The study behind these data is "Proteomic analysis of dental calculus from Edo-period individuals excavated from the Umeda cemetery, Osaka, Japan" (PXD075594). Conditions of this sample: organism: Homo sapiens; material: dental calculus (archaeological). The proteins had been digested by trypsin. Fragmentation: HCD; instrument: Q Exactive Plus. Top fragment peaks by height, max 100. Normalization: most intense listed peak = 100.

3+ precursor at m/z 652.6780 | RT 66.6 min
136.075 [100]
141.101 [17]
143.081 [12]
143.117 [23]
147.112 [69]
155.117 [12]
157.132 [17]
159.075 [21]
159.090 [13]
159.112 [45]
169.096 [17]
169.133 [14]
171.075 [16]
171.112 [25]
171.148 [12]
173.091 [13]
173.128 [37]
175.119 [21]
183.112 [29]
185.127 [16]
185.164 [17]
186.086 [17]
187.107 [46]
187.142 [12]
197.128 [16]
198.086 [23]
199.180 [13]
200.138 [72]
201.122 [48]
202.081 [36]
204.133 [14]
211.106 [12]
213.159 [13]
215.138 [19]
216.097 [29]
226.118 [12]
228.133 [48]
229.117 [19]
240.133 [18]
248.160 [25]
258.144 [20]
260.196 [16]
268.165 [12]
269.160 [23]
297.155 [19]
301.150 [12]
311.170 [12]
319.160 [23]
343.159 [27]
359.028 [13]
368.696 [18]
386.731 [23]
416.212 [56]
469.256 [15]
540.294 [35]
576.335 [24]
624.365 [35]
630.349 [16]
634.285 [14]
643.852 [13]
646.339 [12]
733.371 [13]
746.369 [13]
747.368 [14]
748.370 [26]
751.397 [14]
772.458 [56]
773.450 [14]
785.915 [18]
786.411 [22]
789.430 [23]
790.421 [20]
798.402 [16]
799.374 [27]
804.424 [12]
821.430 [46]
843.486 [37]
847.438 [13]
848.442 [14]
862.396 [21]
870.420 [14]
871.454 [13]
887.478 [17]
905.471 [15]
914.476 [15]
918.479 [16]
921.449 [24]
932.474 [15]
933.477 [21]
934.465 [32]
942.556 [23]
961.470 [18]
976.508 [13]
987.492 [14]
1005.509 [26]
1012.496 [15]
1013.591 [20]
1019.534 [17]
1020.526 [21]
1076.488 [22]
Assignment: GASVAM(ox)TTAHAVAPVASGITK - near certain
Modified residues: oxidation on M6; Formula: C83H142N24O28S; Theoretical neutral mass: 1955.0146 Da; Mass error: -1.2 ppm; Bond coverage: 13 of 20; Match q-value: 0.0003; Observed mass: 1955.012 Da
Ion assignments: {"y1": 147.112, "b3-H2O": 198.086, "y4-NH3^2": 201.122, "b3": 216.097, "internal-ASV-H2O": 240.133, "y2": 248.160, "internal-ASV": 258.144, "internal-VAP": 268.165, "b4-H2O": 297.155, "y8^2": 386.731, "y6": 576.335, "b7": 634.285, "y8": 772.458, "y16^2": 785.915, "y16^2 M+1": 786.411, "y17-CH4SO^2": 789.430, "b18^2": 798.402, "y17^2": 821.430, "y9": 843.486, "b20^2": 905.471, "y19^2": 914.476, "y10": 942.556, "y11": 1013.591}